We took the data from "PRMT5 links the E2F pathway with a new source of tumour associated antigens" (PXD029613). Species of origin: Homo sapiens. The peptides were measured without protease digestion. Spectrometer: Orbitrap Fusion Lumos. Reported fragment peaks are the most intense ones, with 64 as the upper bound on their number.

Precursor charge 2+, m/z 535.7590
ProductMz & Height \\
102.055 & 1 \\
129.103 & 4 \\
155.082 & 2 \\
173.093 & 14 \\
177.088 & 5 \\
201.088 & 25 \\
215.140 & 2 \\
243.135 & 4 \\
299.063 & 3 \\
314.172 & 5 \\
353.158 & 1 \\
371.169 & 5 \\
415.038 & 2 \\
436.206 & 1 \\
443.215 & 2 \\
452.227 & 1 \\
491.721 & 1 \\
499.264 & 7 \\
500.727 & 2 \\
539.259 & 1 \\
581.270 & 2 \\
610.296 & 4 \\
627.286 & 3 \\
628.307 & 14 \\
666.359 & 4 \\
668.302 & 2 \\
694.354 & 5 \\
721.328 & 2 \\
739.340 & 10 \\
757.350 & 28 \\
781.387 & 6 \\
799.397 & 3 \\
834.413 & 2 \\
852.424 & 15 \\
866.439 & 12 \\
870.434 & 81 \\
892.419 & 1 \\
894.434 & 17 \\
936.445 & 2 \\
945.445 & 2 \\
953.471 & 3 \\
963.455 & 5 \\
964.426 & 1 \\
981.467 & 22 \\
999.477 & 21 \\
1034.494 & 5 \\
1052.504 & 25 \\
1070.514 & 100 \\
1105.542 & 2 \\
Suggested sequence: AELEEKGHSA (0.99)
Formula: C44H71N13O18
Precursor error: -0.5 ppm
Explained intensity: 83%
Backbone bonds with an ion: 8 of 9
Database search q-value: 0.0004
Source protein: Dedicator of cytokinesis protein 1 (DOCK1, Q14185)
Residues: 575-584
Protein's organism: Homo sapiens
Precursor neutral mass: 1069.503 Da
Order taken from the database: G7-H8
Ion assignments:
177.088 y2 +SA
371.169 y4 +GH
499.264 y5 +K
628.307 y6 +E
757.350 y7 +E
870.434 y8 +L
999.477 y9 +E
201.088 b2 +AE
314.172 b3 +L
443.215 b4 +E
894.434 b8
981.467 b9 +S
353.158 y4-H2O
610.296 y6-H2O
739.340 y7-H2O
852.424 y8-H2O
963.455 b9-H2O
173.093 a2
866.439 a8
953.471 a9
1070.514 precursor
215.140 int EL-CO
243.135 int EL
452.227 int EKGH
102.055 imm(E)